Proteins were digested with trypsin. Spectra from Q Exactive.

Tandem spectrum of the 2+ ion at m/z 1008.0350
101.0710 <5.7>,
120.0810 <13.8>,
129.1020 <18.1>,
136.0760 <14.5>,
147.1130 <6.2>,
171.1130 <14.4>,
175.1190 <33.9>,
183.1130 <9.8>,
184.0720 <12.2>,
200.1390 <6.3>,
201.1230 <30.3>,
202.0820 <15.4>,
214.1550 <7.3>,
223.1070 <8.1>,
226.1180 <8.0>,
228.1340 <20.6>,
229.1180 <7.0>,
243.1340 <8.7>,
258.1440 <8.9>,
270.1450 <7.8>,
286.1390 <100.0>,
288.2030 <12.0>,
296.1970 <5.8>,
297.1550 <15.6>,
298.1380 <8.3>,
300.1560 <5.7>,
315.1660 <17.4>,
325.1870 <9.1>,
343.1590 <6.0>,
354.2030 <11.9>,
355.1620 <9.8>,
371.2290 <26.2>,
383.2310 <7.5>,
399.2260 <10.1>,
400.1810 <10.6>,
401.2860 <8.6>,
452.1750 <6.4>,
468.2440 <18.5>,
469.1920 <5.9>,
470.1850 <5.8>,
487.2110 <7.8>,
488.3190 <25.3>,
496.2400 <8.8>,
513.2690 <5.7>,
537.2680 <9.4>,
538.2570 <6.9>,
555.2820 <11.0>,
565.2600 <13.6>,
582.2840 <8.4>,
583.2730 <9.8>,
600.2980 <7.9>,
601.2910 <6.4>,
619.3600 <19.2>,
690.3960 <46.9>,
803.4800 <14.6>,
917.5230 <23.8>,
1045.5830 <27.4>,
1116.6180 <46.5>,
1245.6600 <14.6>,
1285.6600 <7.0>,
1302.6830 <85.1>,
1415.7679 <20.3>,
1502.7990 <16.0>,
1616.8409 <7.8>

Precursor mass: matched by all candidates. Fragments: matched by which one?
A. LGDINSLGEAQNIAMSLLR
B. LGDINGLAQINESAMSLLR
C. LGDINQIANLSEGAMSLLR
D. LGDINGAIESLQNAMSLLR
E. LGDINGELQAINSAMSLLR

(A)

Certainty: 0.99
Annotated peaks: Imm-Q (101.0710) | b2 (171.1130) | y1 (175.1190) | int SL-18 (183.1130) | int NS-18 (184.0720) | int IN-28 (200.1390) | int SL (201.1230) | int NS (202.0820) | int IN (228.1340) | int DI (229.1180) | a3 (258.1440) | b3 (286.1390) | y2 (288.2030) | int INS-18 (297.1550) | int LGE (300.1560) | int INS (315.1660) | int DIN (343.1590) | a4 (371.2290) | b4 (399.2260) | int GDIN (400.1810) | y3 (401.2860) | y4 (488.3190) | b5-17 (496.2400) | b5 (513.2690) | b6-18 (582.2840) | b6-17 (583.2730) | b6 (600.2980) | y5 (619.3600) | y6 (690.3960) | y7 (803.4800) | y8 (917.5230) | y9 (1045.5830) | y10 (1116.6180) | y11 (1245.6600) | y12-17 (1285.6600) | y12 (1302.6830) | y13 (1415.7679) | y14 (1502.7990) | y15 (1616.8409)